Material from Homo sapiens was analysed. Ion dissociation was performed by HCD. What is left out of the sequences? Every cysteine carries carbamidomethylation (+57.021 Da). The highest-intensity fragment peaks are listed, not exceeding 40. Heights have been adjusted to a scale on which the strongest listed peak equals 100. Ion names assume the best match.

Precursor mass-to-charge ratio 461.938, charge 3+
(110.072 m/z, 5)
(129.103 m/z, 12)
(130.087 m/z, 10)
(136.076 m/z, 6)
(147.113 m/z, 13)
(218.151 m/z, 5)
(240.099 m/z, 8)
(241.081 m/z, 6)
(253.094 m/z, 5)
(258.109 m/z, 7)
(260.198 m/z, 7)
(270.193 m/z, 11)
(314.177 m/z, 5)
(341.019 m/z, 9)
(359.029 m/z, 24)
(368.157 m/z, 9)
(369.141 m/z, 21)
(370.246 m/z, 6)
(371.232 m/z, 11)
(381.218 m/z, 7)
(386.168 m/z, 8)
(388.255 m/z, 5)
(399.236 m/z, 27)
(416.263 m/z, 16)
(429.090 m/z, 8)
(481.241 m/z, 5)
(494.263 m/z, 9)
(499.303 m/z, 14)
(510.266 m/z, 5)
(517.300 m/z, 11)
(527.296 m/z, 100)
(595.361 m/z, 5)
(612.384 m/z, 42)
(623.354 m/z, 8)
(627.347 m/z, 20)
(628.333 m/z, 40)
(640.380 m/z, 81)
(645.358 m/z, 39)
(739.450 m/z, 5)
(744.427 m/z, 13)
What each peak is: 527.296 b4+ | 640.380 b5+ | 612.384 a5+ | 628.333 y5-NH3+ | 645.358 y5+ | 399.236 b3+ | 627.347 y5-H2O+ | 499.303 a4+ | 744.427 y6+ | 147.113 y1+ | 129.103 y1-H2O+ | 270.193 b2+ | 371.232 y3-NH3+ | 517.300 y4+ | 130.087 y1-NH3+ | 368.157 internal QEQ-H2O | 240.099 internal EQ-H2O | 623.354 b5-NH3+ | 386.168 internal QEQ | 260.198 y2+ | 258.109 internal EQ | 370.246 y3-H2O+ | 314.177 y5-H2O++ | 510.266 b4-NH3+ | 739.450 b6+ | 388.255 y3+
Best hit: RLEQLVQEQLK
Est. probability: 0.99
Chemical formula: C60H106N18O19 | Calculated mass: 1382.7882 Da | Share of listed intensity explained: 80% | Source protein: Bcl-2-like protein 12 (BCL2L12, Q9HB09) | Organism: Homo sapiens | Measured neutral mass: 1382.792 Da | Residues the ladder does not order: R1-L2